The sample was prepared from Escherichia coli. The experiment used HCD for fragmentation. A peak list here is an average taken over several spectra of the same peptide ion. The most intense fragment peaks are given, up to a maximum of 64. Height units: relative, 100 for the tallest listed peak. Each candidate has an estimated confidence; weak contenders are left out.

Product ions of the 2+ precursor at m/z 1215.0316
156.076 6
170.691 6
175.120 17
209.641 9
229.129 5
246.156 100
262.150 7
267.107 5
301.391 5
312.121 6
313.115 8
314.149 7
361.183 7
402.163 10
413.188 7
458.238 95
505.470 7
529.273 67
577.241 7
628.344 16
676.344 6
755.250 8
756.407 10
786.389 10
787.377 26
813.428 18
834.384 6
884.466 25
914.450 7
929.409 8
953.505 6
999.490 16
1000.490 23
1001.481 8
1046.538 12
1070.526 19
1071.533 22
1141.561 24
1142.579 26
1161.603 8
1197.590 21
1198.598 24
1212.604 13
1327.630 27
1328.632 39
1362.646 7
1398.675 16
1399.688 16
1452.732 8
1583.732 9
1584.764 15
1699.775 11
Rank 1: ADSGAQSNN(deam)GQAN(deam)AAADAGQVAPDAR, 80%; else ADSGAQSN(deam)NGQAN(deam)AAADAGQVAPDAR, 20%
Localization is not certain.
Interpreted peaks under the best match:
y1	175.120
y2-NH3	229.129
y2	246.156
b4-H2O	313.115
y3	361.183
b5	402.163
y4	458.238
y5	529.273
y6	628.344
y7	756.407
y8	813.428
y9	884.466
y10	999.490
y11	1070.526
y11 13C	1071.533
y12	1141.561
y12 13C	1142.579
y13	1212.604
y14	1327.630
y14 13C	1328.632
y15	1398.675
y15 13C	1399.688
y17	1583.732